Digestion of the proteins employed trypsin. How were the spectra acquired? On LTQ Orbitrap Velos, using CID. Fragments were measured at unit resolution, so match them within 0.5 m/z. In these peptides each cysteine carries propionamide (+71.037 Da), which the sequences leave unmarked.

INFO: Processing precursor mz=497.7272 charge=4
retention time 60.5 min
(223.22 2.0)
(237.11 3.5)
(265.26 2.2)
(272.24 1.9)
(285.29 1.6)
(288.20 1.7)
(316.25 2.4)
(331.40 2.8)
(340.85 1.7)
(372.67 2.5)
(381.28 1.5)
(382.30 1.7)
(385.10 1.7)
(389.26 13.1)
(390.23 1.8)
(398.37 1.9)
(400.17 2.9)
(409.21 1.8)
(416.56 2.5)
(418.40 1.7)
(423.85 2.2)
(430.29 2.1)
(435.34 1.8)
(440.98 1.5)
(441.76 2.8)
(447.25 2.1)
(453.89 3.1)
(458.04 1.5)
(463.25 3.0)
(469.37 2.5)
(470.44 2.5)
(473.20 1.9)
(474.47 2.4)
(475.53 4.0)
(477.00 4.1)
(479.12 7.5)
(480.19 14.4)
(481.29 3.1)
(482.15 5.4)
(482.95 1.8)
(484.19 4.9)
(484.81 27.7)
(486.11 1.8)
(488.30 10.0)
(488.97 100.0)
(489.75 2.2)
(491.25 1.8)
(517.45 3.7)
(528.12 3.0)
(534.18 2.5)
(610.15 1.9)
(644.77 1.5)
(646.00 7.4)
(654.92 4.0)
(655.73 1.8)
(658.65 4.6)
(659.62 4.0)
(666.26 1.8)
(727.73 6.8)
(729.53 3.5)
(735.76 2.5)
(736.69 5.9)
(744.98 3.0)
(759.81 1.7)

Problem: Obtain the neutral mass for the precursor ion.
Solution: The calculation (m/z − 1.00728) × 4 returns 1986.880 Da.

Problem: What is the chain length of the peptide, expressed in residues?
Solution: The peptide has 15 residues.

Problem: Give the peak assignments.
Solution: 389.26 [y3+], 390.23 [y3+ isotope], 480.19 [y7++], 517.45 [y4+], 534.18 [b4+]

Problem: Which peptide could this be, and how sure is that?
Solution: EKEM[Oxidation]DPFHYDYQTLR
Confidence in the match: confident, 98%

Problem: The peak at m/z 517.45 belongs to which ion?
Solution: The m/z 517.45 peak is y4+, meaning the last 4 residues (QTLR), charge 1+.

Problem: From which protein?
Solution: FXYD domain-containing ion transport regulator 6 (FXYD6, Q9H0Q3), residues 24 to 38.

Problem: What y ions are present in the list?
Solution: y3, y4 and y7.